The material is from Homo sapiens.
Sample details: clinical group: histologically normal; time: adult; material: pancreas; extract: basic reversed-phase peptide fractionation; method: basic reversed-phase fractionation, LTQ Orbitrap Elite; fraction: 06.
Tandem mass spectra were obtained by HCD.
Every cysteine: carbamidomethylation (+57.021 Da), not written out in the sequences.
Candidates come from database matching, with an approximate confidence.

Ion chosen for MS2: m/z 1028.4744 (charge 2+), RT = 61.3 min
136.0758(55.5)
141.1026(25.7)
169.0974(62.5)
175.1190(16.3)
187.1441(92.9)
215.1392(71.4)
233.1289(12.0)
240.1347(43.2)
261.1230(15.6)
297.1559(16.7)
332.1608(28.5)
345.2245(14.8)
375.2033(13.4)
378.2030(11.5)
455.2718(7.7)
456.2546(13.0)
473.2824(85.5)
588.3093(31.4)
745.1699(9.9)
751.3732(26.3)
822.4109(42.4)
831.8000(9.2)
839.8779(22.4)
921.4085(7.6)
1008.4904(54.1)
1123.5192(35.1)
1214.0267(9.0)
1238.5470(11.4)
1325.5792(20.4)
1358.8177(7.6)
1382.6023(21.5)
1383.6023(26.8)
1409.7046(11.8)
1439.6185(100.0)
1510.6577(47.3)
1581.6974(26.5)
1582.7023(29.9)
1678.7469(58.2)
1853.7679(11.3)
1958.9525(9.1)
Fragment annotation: y1 at 175.1190, y3 at 345.2245, y4 at 473.2824, y5 at 588.3093, y6 at 751.3732, y7 at 822.4109, y8 at 1008.4904, y9 at 1123.5192, y10 at 1238.5470, y11 at 1325.5792, y12 at 1382.6023, y13 at 1439.6185, y14 at 1510.6577, y15 at 1581.6974, y16 at 1678.7469, y16++ at 839.8779, y17++ at 921.4085, b2 at 215.1392, b3 at 378.2030, y4-H2O at 455.2718, y4-NH3 at 456.2546, a2 at 187.1441, int. PA-CO at 141.1026, int. PA at 169.0974, int. YP-CO at 233.1289, int. PAA at 240.1347, int. YP at 261.1230, int. PAAG at 297.1559, int. YPA at 332.1608, Imm-Y at 136.0758, y12 iso1 at 1383.6023, y15 iso1 at 1582.7023
Best hit: TIYPAAGGSDDWAYDQGIR
Chance of being right: 99%
PTMs: none | Precursor mass error: +0.4 ppm | Share of listed intensity explained: 93% | Bond coverage: 16 of 18 | Protein match: Carboxypeptidase B (CPB1, P15086) | Species: Homo sapiens